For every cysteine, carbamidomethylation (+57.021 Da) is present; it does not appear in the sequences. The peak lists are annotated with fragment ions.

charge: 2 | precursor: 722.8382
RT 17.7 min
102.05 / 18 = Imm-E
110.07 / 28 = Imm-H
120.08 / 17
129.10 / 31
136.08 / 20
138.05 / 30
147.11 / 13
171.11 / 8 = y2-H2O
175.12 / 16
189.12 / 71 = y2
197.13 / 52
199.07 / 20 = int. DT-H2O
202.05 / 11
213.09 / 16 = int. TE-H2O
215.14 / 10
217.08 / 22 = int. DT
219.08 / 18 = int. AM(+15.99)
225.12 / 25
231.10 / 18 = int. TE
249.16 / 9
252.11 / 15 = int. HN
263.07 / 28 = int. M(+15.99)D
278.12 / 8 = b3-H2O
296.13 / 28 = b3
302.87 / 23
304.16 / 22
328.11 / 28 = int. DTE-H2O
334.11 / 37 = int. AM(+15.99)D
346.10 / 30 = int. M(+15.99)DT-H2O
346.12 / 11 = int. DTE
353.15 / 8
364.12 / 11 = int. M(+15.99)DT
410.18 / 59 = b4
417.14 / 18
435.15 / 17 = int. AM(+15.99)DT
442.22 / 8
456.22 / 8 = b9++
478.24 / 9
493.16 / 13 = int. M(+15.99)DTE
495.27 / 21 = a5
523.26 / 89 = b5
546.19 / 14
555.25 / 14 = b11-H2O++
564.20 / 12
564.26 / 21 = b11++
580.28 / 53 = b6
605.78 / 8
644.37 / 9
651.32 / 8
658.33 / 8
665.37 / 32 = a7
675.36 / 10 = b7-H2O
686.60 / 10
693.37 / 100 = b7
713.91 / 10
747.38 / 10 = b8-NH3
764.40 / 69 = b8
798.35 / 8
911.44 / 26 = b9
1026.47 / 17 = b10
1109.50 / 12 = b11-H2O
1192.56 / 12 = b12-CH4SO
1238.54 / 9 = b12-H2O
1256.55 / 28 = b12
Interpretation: ASHNIGIAM(+15.99)DTELG, near certain, 99%
Chemical formula: C59H97N17O23S; Calculated monoisotopic mass: 1443.6664 Da; Error: -3.1 ppm; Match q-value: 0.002; Protein: Lipoamide acyltransferase component of branched-chain alpha-keto acid dehydrogenase complex, mitochondrial (Dbt, P53395); Residues the ladder does not order: A1-H3, L13-G14

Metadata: Sample: Mus musculus. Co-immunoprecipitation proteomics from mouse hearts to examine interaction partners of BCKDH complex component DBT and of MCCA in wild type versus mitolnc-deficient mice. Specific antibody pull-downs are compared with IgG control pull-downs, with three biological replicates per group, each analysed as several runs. The sample: treatment: anti-DBT antibody pull-down. The digestion used trypsin. Acquisition: HCD on Q Exactive.